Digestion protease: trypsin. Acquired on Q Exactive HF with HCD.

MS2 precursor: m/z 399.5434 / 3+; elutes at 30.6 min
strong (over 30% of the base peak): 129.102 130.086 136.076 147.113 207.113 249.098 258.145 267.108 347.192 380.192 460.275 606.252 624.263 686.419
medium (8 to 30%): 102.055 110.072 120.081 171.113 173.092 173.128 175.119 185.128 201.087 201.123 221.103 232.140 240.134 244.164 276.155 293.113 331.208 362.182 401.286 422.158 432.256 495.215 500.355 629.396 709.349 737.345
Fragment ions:
* 147.11 = y1
* 276.16 = y2
* 347.19 = y3
* 460.28 = y4
* 267.11 = b2
* 380.19 = b3
* 624.26 = b5
* 737.35 = b6
* 129.10 = y1-H2O
* 130.09 = y1-NH3
* 258.15 = y2-H2O
* 249.10 = b2-H2O
* 362.18 = b3-H2O
* 606.25 = b5-H2O
* 102.06 = a1
* 709.35 = a6
* 173.09 = int. AE-CO
* 185.13 = int. IA
* 201.09 = int. AE
* 110.07 = immonium H
Candidate peptides:
  EHIEDLIAEK: 99%
Mods: none
Calculated monoisotopic mass: 1195.6085 Da
Error: -0.1 ppm
Intensity explained: 71%
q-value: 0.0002
Stretches of unproven order: E1-H2, E4-D5